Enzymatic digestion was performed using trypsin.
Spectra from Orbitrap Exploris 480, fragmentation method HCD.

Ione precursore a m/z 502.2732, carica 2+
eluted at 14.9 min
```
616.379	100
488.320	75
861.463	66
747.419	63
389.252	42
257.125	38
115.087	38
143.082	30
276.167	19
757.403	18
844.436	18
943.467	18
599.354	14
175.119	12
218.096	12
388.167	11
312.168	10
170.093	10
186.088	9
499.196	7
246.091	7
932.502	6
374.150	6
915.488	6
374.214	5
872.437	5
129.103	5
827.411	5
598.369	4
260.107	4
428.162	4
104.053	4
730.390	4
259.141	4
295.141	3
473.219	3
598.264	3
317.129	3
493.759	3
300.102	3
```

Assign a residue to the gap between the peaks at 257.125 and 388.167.
They sit 131.042 apart, and that matches methionine (M) (residue mass 131.040).

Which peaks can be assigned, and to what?
mz,ion
175.119,y1 +R
276.167,y2 +T
389.252,y3 +I
488.320,y4 +V
616.379,y5 +Q
747.419,y6 +M
374.214,y6²⁺
861.463,y7 +N
932.502,y8 +A
143.082,b2 +AA
257.125,b3 +N
388.167,b4 +M
259.141,y2-NH3
598.369,y5-H2O
599.354,y5-NH3
730.390,y6-NH3
844.436,y7-NH3
499.196,b5-NH3
598.264,b6-NH3
115.087,a2
493.759,parent-NH3²⁺
186.088,internal AN
218.096,internal NM-CO
246.091,internal NM
260.107,internal MQ
317.129,internal ANM
374.150,internal NMQ
473.219,internal NMQV
104.053,M immonium

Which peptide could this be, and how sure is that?
AANMQVITR - near certain

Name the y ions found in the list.
y1, y2, y3, y4, y5, y6, y7 and y8.

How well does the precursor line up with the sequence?
+3.8 ppm, based on a calculated m/z of 502.2713.

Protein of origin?
3-isopropylmalate dehydratase large subunit (dmdA_1, A0A2L1CBJ2, Methanococcus maripaludis), residues 71 to 79; number of other genes with the same peptide: 1.

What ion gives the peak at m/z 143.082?
m/z 143.082 is b2: the first 2 residues (AA), charge 1+.